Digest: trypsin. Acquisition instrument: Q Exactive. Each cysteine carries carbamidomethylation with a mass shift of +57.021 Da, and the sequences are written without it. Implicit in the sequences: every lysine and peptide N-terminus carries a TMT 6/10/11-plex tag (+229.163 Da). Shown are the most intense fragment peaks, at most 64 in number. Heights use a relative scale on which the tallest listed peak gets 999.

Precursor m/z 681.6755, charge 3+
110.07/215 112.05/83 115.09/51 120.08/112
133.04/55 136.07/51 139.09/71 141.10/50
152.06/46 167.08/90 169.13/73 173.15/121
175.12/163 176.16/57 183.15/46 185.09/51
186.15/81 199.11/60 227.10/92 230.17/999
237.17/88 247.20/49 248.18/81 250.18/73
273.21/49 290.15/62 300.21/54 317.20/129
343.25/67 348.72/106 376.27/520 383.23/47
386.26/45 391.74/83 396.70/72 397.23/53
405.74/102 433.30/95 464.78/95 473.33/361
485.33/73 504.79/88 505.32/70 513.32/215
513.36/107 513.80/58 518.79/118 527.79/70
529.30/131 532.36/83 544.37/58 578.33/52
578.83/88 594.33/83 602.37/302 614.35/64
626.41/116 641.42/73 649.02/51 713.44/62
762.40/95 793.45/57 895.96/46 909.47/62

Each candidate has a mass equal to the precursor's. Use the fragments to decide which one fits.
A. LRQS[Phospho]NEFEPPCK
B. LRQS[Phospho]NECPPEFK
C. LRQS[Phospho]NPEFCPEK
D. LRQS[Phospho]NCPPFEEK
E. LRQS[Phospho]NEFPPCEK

Answer: C

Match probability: 0.99
Peak identities: 376.27 -> y1+ +K; 505.32 -> y2+ +E; 602.37 -> y3+ +P; 762.40 -> y4+ +C; 909.47 -> y5+ +F; 343.25 -> b1+ +L; 250.18 -> b2++ +R; 348.72 -> b4-H3PO4++; 405.74 -> b5-H3PO4++; 518.79 -> b7-H3PO4++; 649.02 -> prec-H3PO4+++; 120.08 -> imm F; 133.04 -> imm C(cam); 230.17 -> tag ion